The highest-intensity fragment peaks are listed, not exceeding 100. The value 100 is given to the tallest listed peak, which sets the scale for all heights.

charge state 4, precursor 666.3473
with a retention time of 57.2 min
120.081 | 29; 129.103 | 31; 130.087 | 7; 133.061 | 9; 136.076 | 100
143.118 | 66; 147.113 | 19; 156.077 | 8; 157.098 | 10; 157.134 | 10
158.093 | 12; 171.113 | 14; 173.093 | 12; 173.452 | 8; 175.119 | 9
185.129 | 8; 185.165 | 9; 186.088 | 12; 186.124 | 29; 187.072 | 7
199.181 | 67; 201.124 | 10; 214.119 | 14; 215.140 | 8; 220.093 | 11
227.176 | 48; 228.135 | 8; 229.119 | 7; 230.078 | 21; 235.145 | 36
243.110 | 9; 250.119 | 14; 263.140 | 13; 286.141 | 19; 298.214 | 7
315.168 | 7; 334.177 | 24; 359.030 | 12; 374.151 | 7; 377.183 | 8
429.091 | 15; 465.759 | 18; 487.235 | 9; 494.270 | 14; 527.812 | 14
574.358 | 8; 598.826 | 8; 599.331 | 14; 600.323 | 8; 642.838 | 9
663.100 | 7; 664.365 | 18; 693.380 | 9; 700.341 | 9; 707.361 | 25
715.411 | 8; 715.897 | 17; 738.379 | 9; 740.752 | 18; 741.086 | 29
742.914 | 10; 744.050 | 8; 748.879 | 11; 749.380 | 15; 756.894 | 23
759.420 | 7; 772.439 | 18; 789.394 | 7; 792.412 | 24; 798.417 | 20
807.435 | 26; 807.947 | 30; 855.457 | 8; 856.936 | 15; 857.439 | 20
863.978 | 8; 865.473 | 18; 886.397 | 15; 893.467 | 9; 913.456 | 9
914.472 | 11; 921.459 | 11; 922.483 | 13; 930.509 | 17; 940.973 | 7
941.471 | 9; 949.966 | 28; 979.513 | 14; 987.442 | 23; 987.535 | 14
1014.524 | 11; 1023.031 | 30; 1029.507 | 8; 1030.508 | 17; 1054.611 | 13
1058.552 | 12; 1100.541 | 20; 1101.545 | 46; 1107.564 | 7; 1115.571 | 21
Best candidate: GIYVNASNNDALNELDKQLDTVKK
Confidence: 0.99
Modifications: none | Calculated monoisotopic mass: 2661.3610 Da | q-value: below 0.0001 | Precursor neutral mass: 2661.360 Da | Order not fixed by the main ion series: G1-I2, D10-A11, N13-K23
Peak labels:
- y1, 147.113
- y12²⁺, 715.897
- y13²⁺, 772.439
- y15²⁺, 865.473
- y17²⁺, 979.513
- y18²⁺, 1023.031
- y19²⁺, 1058.552
- y20²⁺, 1115.571
- y20³⁺, 744.050
- b2, 171.113
- b3, 334.177
- y1-H2O, 129.103
- y1-NH3, 130.087
- y18-NH3²⁺, 1014.524
- a2, 143.118
- internal YVN, 377.183
- immonium Y, 136.076

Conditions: Sample details: organism: mouse cecal microbiota; treatment: 100% U-13C glucose labelling; medium: deoxygenated M9 medium with 0.3 g/L sodium thioglycolate; setting: anaerobic incubation. The enzyme used for digestion was trypsin. These are HCD spectra acquired on Orbitrap Fusion Lumos.